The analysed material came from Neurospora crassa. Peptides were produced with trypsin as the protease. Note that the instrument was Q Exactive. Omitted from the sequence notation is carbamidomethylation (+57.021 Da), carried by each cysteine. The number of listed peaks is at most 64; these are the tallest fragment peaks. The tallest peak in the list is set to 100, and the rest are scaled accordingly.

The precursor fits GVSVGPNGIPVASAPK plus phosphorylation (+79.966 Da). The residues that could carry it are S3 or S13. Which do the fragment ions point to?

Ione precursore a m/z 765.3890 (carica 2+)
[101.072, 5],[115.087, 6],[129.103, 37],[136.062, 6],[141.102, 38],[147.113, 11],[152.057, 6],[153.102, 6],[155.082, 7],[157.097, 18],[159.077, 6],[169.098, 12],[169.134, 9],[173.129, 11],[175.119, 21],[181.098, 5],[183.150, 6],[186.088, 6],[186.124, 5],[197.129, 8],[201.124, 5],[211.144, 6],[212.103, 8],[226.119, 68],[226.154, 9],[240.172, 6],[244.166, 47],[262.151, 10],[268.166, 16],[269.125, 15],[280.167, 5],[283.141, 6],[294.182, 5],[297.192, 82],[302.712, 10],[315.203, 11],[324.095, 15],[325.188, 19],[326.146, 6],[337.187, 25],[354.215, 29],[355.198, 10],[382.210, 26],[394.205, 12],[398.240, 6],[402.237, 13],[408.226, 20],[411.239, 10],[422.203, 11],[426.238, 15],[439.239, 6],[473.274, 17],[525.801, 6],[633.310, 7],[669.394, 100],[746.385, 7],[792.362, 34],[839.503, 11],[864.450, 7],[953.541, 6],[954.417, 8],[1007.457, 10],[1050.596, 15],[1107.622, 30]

The peptide is GVS[Phospho]VGPNGIPVASAPK; the site is S3. It is S3, and not S13, that fits y5 at 473.274, y7 at 669.394 and y12 at 1107.622.

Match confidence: 99%
Fragment annotation: 129.103 a2, 141.102 internal AP-CO, 147.113 y1, 155.082 internal GP, 157.097 b2, 159.077 internal AS, 169.098 internal AP, 169.134 internal PV-CO, 183.150 internal IP-CO, 197.129 internal PV, 211.144 internal IP, 212.103 internal PN, 226.119 b3-H3PO4, 226.154 y2-H2O, 244.166 y2, 268.166 internal GIP, 269.125 internal GPN, 297.192 y3-H2O, 315.203 y3, 324.095 b3, 325.188 b4-H3PO4, 326.146 internal GPNG, 355.198 internal PVAS, 382.210 b5-H3PO4, 402.237 y4, 426.238 internal PVASA, 473.274 y5, 525.801 y11++, 669.394 y7, 839.503 y9, 953.541 y10, 1050.596 y11, 1107.622 y12